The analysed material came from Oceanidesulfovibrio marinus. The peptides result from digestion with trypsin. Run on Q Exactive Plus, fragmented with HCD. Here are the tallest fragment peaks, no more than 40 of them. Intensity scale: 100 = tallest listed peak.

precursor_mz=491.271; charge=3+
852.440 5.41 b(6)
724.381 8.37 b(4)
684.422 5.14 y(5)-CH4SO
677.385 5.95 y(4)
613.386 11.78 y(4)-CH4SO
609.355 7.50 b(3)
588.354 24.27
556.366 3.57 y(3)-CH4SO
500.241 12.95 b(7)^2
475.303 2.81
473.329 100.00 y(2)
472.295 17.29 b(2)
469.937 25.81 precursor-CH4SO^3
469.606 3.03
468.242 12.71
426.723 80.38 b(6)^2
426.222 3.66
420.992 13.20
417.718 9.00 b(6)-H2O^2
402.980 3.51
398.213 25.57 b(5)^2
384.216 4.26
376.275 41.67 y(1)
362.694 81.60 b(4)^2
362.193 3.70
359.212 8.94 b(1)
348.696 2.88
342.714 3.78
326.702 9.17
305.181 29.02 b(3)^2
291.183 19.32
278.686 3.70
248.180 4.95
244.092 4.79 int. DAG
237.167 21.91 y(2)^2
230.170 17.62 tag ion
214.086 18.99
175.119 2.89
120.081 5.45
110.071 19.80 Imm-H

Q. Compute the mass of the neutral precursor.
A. Computed: 1470.791 Da. Method: (m/z − 1.00728) × 3.

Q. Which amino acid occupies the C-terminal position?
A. Lysine [K].

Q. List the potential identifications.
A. [TMT6plex]-ELHDAGM[Oxidation]PK[TMT6plex] [very strong, 99%]

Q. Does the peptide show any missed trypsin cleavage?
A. Missed sites: 0.

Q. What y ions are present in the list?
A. y1, y2 and y4.